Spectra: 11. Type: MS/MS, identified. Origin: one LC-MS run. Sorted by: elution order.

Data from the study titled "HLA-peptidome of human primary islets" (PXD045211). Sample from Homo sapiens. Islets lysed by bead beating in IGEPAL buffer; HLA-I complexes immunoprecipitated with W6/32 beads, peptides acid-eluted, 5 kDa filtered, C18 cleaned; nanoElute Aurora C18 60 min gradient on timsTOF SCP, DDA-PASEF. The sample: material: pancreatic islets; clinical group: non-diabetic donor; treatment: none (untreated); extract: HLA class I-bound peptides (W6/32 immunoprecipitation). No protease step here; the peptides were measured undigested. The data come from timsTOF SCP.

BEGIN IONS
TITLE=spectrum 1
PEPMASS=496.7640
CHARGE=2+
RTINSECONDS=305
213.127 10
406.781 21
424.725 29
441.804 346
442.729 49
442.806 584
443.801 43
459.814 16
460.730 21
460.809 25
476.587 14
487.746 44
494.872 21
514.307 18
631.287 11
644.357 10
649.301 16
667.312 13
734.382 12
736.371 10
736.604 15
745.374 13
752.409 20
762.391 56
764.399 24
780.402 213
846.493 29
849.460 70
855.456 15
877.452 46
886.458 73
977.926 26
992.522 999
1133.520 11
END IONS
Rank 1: HENGKTIPP (highly likely)
Peak assignments:
213.127  y2
855.456  y8
667.312  b6
780.402  b7
877.452  b8
649.301  b6-H2O
762.391  b7-H2O
752.409  a7
849.460  a8
487.746  precursor-H2O²⁺
992.522  precursor

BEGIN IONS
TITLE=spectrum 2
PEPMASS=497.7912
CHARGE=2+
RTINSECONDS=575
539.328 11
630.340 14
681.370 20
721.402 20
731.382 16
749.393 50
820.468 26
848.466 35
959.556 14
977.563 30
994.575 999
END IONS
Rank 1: RLYAGSTVK (highly likely)
Peak assignments:
749.393  b7
848.466  b8
820.468  y8-H2O
630.340  b6-H2O
731.382  b7-H2O
721.402  a7
994.575  precursor

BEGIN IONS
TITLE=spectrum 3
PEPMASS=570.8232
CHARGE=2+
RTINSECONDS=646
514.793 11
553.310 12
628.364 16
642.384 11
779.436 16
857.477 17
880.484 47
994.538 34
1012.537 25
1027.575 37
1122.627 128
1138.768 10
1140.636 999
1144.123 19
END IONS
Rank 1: LFTHKMVHK (highly likely)
Peak assignments:
642.384  y5
779.436  y6
880.484  y7
1027.575  y8
857.477  b7
994.538  b8
1140.636  precursor

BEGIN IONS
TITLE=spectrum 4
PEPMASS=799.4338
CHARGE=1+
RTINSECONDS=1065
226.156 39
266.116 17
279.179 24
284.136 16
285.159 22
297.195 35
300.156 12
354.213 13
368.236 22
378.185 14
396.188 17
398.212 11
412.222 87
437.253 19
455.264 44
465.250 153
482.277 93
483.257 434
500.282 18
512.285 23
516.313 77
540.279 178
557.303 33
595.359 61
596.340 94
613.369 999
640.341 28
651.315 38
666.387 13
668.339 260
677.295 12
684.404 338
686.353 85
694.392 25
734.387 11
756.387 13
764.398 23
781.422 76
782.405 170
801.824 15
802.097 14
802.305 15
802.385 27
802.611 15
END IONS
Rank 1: DAPKAGQL (almost certain)
Peak assignments:
516.313  y5
613.369  y6
684.404  y7
412.222  b4
483.257  b5
540.279  b6
668.339  b7
596.340  y6-NH3
465.250  b5-H2O
651.315  b7-NH3
455.264  a5
512.285  a6
640.341  a7
781.422  precursor-H2O
782.405  precursor-NH3
226.156  int. PK
297.195  int. APK
354.213  int. PKAG
368.236  int. APKA
482.277  int. PKAGQ

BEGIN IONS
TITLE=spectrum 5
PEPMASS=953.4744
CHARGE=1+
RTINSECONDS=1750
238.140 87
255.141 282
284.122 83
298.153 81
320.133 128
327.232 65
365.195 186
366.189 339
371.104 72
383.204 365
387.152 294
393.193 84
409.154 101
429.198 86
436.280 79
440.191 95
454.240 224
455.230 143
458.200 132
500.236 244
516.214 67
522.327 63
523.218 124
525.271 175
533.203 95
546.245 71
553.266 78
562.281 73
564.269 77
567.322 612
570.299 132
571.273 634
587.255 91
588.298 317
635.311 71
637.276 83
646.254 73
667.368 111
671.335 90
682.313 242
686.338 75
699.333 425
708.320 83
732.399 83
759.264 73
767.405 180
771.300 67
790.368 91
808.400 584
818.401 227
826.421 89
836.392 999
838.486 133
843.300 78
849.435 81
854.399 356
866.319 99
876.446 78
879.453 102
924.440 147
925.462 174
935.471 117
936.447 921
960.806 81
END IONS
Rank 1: DAAELAQHV (almost certain)
Peak assignments:
383.204  y3
454.240  y4
567.322  y5
767.405  y7
387.152  b4
500.236  b5
571.273  b6
699.333  b7
836.392  b8
365.195  y3-H2O
553.266  b6-H2O
682.313  b7-NH3
671.335  a7
808.400  a8
936.447  precursor-NH3

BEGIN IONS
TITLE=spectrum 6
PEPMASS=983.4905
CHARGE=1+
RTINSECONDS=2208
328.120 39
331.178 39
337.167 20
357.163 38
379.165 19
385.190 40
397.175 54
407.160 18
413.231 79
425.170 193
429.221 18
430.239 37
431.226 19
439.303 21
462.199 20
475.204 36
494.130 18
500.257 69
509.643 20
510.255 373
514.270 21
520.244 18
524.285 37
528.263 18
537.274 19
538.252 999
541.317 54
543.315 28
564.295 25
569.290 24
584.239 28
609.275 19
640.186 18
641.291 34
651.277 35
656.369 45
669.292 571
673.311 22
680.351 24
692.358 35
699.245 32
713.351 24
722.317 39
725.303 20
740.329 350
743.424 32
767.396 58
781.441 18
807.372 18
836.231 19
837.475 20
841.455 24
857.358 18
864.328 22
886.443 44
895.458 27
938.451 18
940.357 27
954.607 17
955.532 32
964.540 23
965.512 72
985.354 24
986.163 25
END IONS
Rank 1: (pyro)-QESPIMAKP (almost certain)
Peak assignments:
656.369  y6
743.424  y7
328.120  b3
425.170  b4
538.252  b5
669.292  b6
740.329  b7
429.221  y4-NH3
407.160  b4-H2O
520.244  b5-H2O
651.277  b6-H2O
722.317  b7-H2O
397.175  a4
510.255  a5
641.291  a6
331.178  int. MAK
541.317  int. PIMAK

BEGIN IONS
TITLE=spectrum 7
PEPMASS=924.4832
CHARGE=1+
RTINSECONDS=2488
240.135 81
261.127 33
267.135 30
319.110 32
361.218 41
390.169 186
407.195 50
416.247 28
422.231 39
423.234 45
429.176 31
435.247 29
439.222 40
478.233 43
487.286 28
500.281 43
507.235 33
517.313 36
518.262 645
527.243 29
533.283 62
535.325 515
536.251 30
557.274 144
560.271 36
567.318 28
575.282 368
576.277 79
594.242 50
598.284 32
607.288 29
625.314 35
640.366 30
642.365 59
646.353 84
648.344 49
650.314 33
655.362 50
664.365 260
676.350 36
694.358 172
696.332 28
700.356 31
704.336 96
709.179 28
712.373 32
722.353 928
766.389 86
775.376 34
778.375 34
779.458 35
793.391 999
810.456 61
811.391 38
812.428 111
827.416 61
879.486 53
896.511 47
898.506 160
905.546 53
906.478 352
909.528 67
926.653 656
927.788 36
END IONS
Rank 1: PYEKGFAL (almost certain)
Peak assignments:
535.325  y5
664.365  y6
827.416  y7
261.127  b2
390.169  b3
518.262  b4
575.282  b5
722.353  b6
793.391  b7
646.353  y6-H2O
557.274  b5-H2O
704.336  b6-H2O
775.376  b7-H2O
694.358  a6
906.478  precursor-H2O
478.233  int. YEKG
576.277  b5+i

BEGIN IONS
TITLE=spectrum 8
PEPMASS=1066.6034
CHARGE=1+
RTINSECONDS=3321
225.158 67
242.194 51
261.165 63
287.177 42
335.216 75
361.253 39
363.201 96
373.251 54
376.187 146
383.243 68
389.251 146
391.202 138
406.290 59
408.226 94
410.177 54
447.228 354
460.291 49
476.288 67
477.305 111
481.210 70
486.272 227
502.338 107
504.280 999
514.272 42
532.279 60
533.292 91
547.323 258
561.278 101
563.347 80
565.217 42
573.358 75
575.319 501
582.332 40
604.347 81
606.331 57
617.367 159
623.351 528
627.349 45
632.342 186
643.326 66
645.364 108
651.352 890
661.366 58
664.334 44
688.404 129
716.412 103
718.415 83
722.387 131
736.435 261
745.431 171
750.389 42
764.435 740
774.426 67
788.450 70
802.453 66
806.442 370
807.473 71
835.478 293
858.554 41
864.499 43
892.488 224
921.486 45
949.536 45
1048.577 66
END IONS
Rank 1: FLKDFLAGGV (almost certain)
Peak assignments:
806.442  y8
261.165  b2
389.251  b3
504.280  b4
651.352  b5
764.435  b6
835.478  b7
892.488  b8
949.536  b9
788.450  y8-H2O
361.253  a3
476.288  a4
623.351  a5
736.435  a6
807.473  a7
864.499  a8
1048.577  precursor-H2O
376.187  int. DFL
391.202  int. KDF
447.228  int. DFLA

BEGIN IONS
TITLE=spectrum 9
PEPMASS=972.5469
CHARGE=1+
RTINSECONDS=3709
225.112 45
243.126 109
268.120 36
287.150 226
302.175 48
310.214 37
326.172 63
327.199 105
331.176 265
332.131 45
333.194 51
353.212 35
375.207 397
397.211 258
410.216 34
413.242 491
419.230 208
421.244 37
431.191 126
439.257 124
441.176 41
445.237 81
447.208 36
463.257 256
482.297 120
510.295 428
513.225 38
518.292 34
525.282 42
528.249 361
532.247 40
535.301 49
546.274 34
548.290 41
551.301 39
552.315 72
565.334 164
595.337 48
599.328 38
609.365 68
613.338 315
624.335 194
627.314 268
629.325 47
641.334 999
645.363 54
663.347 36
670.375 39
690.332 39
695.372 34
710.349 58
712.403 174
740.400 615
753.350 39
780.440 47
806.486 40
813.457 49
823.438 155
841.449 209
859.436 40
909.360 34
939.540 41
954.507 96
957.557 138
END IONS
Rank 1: LPVEAMVTI (almost certain)
Peak assignments:
463.257  y4
663.347  y6
310.214  b3
439.257  b4
510.295  b5
641.334  b6
740.400  b7
841.449  b8
421.244  b4-H2O
823.438  b8-H2O
482.297  a5
613.338  a6
712.403  a7
813.457  a8
326.172  int. PVE
332.131  int. EAM
397.211  int. PVEA
431.191  int. VEAM
528.249  int. PVEAM
627.314  int. PVEAMV

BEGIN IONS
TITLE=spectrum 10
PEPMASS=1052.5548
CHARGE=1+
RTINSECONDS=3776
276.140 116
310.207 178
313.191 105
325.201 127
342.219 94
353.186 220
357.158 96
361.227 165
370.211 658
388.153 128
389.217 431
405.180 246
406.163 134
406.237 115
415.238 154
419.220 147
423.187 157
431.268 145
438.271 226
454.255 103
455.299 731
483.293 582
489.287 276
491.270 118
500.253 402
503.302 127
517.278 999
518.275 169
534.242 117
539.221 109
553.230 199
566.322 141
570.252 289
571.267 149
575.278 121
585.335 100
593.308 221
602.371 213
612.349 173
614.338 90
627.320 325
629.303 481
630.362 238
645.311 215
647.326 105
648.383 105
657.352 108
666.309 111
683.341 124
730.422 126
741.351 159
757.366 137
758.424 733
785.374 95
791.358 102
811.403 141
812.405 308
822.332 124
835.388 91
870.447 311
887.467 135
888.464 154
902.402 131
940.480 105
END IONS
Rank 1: IQAGIFQEF (almost certain)
Peak assignments:
423.187  y3
570.252  y4
683.341  y5
811.403  y7
313.191  b3
370.211  b4
483.293  b5
630.362  b6
758.424  b7
887.467  b8
405.180  y3-H2O
553.230  y4-NH3
666.309  y5-NH3
353.186  b4-NH3
612.349  b6-H2O
870.447  b8-NH3
342.219  a4
455.299  a5
602.371  a6
730.422  a7
389.217  int. IFQ
888.464  b8+i

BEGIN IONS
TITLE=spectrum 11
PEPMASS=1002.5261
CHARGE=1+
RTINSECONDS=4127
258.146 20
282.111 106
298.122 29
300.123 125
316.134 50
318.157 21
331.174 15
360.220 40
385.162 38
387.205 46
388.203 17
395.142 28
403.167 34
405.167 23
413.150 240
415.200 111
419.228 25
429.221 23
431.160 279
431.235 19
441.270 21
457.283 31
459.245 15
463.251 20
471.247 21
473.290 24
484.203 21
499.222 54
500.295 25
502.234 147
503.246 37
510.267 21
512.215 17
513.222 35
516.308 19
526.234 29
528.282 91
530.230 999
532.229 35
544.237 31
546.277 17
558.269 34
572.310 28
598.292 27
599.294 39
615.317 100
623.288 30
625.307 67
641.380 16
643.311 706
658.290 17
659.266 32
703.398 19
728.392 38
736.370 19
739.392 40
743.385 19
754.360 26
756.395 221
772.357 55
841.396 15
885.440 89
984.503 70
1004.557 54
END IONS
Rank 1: DPSMVILEV (almost certain)
Peak assignments:
360.220  y3
473.290  y4
703.398  y6
300.123  b3
431.160  b4
530.230  b5
643.311  b6
756.395  b7
885.440  b8
413.150  b4-H2O
512.215  b5-H2O
625.307  b6-H2O
403.167  a4
502.234  a5
615.317  a6
728.392  a7
984.503  precursor-H2O
298.122  int. PSM-H2O
316.134  int. PSM
415.200  int. PSMV
431.235  int. SMVI
457.283  int. MVIL
528.282  int. PSMVI
503.246  a5+i